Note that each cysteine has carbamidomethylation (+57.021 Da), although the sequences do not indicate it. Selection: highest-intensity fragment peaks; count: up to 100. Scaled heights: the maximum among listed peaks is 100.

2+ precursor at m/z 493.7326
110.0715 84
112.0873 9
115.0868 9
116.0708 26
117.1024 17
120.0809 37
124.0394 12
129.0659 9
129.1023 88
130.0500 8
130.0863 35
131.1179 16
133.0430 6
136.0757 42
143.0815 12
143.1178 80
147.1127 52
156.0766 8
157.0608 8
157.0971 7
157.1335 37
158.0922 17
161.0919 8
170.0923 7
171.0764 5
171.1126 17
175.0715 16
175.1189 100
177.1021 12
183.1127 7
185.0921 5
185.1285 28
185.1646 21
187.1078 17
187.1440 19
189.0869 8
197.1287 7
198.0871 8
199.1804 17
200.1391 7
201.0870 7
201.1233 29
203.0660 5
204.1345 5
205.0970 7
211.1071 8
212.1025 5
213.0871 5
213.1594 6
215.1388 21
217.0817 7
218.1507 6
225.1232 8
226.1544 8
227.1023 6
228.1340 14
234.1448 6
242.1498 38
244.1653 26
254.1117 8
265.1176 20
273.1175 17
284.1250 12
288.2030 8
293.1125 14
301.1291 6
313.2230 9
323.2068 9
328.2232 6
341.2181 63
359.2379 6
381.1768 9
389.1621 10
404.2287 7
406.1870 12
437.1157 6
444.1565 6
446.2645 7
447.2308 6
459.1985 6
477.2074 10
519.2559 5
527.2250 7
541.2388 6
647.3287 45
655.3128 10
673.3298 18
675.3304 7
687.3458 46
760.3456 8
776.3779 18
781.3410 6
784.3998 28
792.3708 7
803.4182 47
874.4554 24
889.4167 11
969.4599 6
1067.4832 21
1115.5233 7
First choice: DSPPADWAK
Est. probability: 90%
Formula: C44H63N11O15 | Monoisotopic mass: 985.4505 Da | Error: +0.1 ppm | Intensity explained: 19% | Cleavages seen: 6 of 8 | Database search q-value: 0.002 | Residues whose order the peaks leave open: D1-S2, P4-A5
Ions assigned: 147.1127 y1 +K, 218.1507 y2 +A, 404.2287 y3 +W, 519.2559 y4 +D, 687.3458 y6 +PA, 784.3998 y7 +P, 203.0660 b2 +DS, 129.1023 y1-H2O, 130.0863 y1-NH3, 200.1391 y2-H2O, 201.1233 y2-NH3, 175.0715 a2

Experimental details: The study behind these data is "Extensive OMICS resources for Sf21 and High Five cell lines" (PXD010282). Species in the dataset: Spodoptera frugiperda and Trichoplusia ni. Experimental condition: strain: Sf21; material: cells; extract: tryptic peptides, high pH reversed-phase prefractionated; method: MaxQuant Andromeda peak list, HCD FTMS. Digest: trypsin. Peaks come from MaxQuant's processed lists, in which most multiply charged fragments are given as 1+.